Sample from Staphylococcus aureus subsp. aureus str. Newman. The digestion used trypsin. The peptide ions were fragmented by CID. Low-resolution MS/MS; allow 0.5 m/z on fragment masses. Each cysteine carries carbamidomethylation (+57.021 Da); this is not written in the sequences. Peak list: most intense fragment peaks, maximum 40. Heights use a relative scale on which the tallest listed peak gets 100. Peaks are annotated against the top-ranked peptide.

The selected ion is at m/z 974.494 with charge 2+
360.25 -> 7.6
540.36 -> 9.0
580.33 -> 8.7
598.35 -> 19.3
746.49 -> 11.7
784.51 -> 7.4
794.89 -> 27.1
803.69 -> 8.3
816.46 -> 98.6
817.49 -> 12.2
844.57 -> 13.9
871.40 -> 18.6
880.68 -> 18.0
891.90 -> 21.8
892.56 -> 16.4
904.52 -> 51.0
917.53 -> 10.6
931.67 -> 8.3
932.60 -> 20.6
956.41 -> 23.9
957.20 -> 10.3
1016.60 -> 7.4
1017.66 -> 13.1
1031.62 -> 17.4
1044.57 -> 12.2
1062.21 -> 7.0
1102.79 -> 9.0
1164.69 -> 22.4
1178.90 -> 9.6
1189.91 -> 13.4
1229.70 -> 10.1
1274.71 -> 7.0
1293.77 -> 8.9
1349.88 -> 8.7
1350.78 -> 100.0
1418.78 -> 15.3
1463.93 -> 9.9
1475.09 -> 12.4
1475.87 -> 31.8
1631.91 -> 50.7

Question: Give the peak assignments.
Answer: y12 = 1350.78; y15++ = 816.46; y8 = 904.52; y15 = 1631.91; y10 = 1164.69; b6 = 598.35; y16++ = 880.68; y9 = 1017.66; b10 = 1044.57; y7 = 817.49; y6 = 746.49; y13 = 1463.93; y11 = 1293.77; b6-H2O = 580.33; b9 = 931.67; b8 = 784.51; a10 = 1016.60

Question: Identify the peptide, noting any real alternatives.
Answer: TSQPAIGEFISAYEELGK[Label:13C(6)15N(2)]
Chance of being right: 99%

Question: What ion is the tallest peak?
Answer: The signal at m/z 1350.78 corresponds to y12, namely the last 12 residues (GEFISAYEELGK), charge 1+.

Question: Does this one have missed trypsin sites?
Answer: Zero.

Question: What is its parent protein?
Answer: DegV domain-containing protein SAV1425 (SAV1425, P67370), residues 61 to 78.

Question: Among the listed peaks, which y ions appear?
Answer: y6, y7, y8, y9, y10, y11, y12, y13, y15 and y16.